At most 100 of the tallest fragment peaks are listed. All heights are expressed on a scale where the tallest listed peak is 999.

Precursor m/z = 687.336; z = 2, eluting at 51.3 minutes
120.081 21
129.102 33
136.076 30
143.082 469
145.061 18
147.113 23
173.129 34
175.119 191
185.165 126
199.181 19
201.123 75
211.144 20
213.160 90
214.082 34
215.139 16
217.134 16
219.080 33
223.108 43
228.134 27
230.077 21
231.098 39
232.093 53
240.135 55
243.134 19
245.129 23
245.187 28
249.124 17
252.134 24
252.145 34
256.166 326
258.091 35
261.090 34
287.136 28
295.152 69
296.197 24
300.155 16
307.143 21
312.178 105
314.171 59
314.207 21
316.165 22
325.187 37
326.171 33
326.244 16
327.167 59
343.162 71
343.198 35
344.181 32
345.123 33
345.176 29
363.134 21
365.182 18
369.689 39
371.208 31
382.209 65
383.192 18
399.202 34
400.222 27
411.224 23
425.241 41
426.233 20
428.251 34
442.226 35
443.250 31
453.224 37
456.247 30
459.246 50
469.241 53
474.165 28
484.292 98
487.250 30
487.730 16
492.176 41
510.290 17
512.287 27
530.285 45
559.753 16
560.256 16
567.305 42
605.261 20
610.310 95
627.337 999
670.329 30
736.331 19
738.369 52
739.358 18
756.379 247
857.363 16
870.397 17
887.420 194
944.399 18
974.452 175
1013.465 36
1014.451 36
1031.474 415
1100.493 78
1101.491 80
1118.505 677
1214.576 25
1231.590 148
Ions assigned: 175.119 y(1), 312.178 y(2), 459.246 y(3), 530.285 y(4), 627.337 y(5), 756.379 y(6), 887.420 y(7), 974.452 y(8), 487.730 y(8)^2+, 1031.474 y(9), 1118.505 y(10), 559.753 y(10)^2+, 1231.590 y(11), 143.082 b(1), 256.166 b(2), 343.198 b(3), 400.222 b(4), 487.250 b(5), 295.152 y(2)-NH3, 610.310 y(5)-NH3, 738.369 y(6)-H2O, 739.358 y(6)-NH3, 369.689 y(6)-H2O^2+, 870.397 y(7)-NH3, 1013.465 y(9)-H2O, 1014.451 y(9)-NH3, 1100.493 y(10)-H2O, 325.187 b(3)-H2O, 382.209 b(4)-H2O, 469.241 b(5)-H2O, 145.061 internal SG, 173.129 internal LS-CO, 201.123 internal LS, 214.082 internal SGS-H2O, 219.080 internal SM, 232.093 internal SGS, 261.090 internal ME, 316.165 internal PAF, 345.176 internal LSGS, 363.134 internal SGSM, 453.224 internal PAFH, 120.081 immonium F, 560.256 y(10)^2+ isotope, 1101.491 y(10)-H2O isotope
Call: (+43.01)-VLSGSMEPAFHR - firm
Modified residues: carbamylation on the N-terminus; Cleavages seen: 11 of 11

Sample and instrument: Derived from Homo sapiens. Experimental condition: clinical group: histologically normal; time: adult; material: monocytes; extract: basic reversed-phase peptide fractionation; method: basic reversed-phase fractionation, LTQ Orbitrap Elite; fraction: 27. Fragmentation used: HCD.